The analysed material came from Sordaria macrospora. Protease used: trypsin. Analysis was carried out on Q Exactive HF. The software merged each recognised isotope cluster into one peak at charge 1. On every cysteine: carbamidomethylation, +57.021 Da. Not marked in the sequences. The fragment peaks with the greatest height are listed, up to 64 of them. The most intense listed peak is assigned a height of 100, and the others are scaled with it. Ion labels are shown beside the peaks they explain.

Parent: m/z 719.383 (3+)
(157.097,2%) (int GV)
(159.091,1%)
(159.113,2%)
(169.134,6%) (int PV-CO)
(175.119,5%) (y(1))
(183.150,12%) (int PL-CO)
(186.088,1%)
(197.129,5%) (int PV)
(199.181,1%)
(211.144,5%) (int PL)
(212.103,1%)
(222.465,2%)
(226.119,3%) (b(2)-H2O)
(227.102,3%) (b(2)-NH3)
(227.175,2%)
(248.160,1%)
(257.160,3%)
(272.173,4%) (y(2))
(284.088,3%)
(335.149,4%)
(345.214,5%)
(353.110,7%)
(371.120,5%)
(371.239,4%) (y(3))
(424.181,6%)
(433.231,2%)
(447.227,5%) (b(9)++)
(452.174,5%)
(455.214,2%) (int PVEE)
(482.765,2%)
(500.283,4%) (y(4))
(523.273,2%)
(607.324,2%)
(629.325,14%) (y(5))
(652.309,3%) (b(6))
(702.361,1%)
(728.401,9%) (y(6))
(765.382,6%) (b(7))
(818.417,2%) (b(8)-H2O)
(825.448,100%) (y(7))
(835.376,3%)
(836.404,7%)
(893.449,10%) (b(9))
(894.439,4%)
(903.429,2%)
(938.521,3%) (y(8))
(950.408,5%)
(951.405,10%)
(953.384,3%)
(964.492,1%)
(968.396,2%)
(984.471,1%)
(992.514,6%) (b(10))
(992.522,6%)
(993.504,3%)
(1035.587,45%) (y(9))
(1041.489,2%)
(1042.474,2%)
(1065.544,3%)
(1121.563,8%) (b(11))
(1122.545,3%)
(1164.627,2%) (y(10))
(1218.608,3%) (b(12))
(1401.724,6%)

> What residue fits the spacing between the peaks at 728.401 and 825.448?
The separation is 97.047, consistent with proline (P) at residue mass 97.053.

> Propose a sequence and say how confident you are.
DKHAAELAGVEPLPVEEVPR (99%)